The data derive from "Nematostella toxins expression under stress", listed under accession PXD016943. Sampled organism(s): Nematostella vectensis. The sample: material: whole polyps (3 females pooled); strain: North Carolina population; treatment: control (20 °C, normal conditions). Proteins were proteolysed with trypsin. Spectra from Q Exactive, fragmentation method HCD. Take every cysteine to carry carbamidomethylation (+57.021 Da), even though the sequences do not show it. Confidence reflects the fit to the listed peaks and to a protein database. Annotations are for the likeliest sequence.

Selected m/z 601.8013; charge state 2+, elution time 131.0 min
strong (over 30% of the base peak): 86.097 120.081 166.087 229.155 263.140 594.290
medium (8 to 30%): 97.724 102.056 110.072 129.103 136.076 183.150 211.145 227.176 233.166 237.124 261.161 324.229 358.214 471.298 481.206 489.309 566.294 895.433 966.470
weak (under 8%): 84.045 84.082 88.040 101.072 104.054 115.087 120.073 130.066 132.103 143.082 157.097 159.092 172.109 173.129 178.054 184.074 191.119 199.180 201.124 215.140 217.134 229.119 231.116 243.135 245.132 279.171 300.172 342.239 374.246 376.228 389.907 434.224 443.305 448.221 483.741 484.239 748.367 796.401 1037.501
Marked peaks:
86.10: imm. L/I
88.04: a_1
110.07: imm. H
115.09: internal-AA-CO
120.08: imm. F
143.08: internal-AA
166.09: y_1
183.15: internal-LP-CO
201.12: internal-DI-CO
211.15: internal-LP
229.12: internal-DI
237.12: y_2
448.22: b_8^2
481.21: b_4
483.74: b_9^2
484.24: b_9^2 M+1
566.29: a_5
594.29: b_5
748.37: b_7
895.43: b_8
966.47: b_9
1037.50: b_10
Plausible peptides: {"DDIHLPGFAAF": 0.98}
Modified residues: none; Elemental formula: C57H79N13O16; Theoretical neutral mass: 1201.5768 Da; Precursor mass error: +9.4 ppm; Intensity explained: 61%; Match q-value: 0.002; Protein match: Ferritin (NEMVEDRAFT_v1g208427, A7S8I5); Species: Nematostella vectensis; Observed mass: 1201.588 Da; Specificity: one end was not made by the enzyme; Order not fixed by the main ion series: D1-H4, P6-G7